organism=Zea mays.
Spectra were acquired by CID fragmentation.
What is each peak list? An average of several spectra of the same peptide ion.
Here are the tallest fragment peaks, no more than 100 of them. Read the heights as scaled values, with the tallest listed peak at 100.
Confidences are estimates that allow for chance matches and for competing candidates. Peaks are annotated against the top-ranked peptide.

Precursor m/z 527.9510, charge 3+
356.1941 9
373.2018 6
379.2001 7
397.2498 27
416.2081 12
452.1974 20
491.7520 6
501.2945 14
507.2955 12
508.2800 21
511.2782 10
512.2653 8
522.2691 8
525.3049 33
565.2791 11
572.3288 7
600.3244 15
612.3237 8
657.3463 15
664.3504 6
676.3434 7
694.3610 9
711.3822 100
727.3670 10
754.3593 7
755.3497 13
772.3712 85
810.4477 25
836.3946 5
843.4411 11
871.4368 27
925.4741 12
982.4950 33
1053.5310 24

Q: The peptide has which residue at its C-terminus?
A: Lysine, K.

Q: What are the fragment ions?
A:
m/z 356.1941: y5²⁺
m/z 379.2001: internal QHL
m/z 397.2498: y3
m/z 416.2081: b4
m/z 452.1974: internal WQH
m/z 491.7520: y8²⁺
m/z 507.2955: y4-H2O
m/z 508.2800: y4-NH3
m/z 511.2782: b5-H2O
m/z 512.2653: b5-NH3
m/z 522.2691: precursor-NH3³⁺
m/z 525.3049: y4
m/z 565.2791: internal WQHL
m/z 572.3288: a6
m/z 600.3244: b6
m/z 612.3237: y11²⁺
m/z 657.3463: b7
m/z 694.3610: y5-NH3
m/z 711.3822: y5
m/z 727.3670: y13²⁺
m/z 754.3593: b8-H2O
m/z 755.3497: b8-NH3
m/z 772.3712: b8
m/z 810.4477: y6
m/z 843.4411: a9
m/z 871.4368: b9
m/z 925.4741: y7
m/z 982.4950: y8
m/z 1053.5310: y9

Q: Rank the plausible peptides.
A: KTEGIAGDVWQHLK
Chance of being right: 0.99

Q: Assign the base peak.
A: At m/z 711.3822: y5, corresponding to the last 5 residues (WQHLK), charge 1+.

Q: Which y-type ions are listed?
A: y3, y4, y5, y6, y7, y8, y9, y11 and y13.

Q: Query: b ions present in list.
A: b4, b6, b7, b8 and b9.